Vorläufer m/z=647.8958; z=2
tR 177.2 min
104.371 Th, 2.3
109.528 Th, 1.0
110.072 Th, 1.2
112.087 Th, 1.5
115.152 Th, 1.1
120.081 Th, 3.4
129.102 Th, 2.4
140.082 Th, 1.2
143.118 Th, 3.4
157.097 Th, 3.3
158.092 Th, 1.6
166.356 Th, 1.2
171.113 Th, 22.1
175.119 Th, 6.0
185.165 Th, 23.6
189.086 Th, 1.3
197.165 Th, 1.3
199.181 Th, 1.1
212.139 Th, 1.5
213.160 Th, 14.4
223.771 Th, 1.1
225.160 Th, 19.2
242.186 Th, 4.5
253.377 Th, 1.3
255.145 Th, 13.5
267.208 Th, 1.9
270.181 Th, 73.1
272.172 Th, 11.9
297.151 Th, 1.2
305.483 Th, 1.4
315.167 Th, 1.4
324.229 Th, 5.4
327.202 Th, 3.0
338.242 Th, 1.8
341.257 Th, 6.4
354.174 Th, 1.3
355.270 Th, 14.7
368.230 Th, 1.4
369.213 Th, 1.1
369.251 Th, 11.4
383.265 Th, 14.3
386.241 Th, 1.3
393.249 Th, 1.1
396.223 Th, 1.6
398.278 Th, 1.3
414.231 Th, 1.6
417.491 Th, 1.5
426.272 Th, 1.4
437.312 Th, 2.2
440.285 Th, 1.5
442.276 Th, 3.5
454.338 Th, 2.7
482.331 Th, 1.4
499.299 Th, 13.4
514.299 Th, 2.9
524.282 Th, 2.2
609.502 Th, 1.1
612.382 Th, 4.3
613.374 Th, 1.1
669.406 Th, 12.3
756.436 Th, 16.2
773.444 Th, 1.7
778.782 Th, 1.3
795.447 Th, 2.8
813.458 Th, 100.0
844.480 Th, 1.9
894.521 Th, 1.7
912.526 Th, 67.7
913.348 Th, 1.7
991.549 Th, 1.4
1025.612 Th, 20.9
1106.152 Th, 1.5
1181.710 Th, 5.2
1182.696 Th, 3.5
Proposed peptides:
* IGVIVGSGIGGLPR, confident
Modifications: none
Molecular formula: C58H103N17O16
Precursor mass error: +0.1 ppm
Cleavages seen: 12 of 13
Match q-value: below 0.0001
From protein: 3-oxoacyl-[acyl-carrier-protein] synthase 2 (fabF, A0ABR4RK43)
Location: 100-113
Measured neutral mass: 1293.777 Da
Order taken from the database: G11-L12
Fragment annotation: y1 175.119; y2 272.172; y4 442.276; y5 499.299; y6 612.382; y7 669.406; y8 756.436; y9 813.458; y10 912.526; y11 1025.612; y13 1181.710; b2 171.113; b3 270.181; b4 383.265; b5 482.331; y1-NH3 158.092; y2-NH3 255.145; y3-NH3 368.230; y9-H2O 795.447; y10-H2O 894.521; a2 143.118; a3 242.186; a4 355.270; a5 454.338; internal GV-CO 129.102; internal GV 157.097; internal VI-CO 185.165; internal VI 213.160; internal GSGI 315.167; internal GVIV 369.251; immonium R-NH3 112.087

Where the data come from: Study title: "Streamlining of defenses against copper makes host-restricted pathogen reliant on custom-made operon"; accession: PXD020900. Source organism: Bordetella bronchiseptica. French press lysis; ultracentrifugation into soluble and insoluble fractions; short SDS-PAGE stacking, one gel slice per sample, in-gel trypsin digestion; nanoLC C18 500 mm, 170 min gradient; Q Exactive HCD top-15 DDA. Recorded for this sample: material: cells; medium: Stainer-Scholte medium. Proteins were subjected to digestion with trypsin. These spectra were measured on Q Exactive.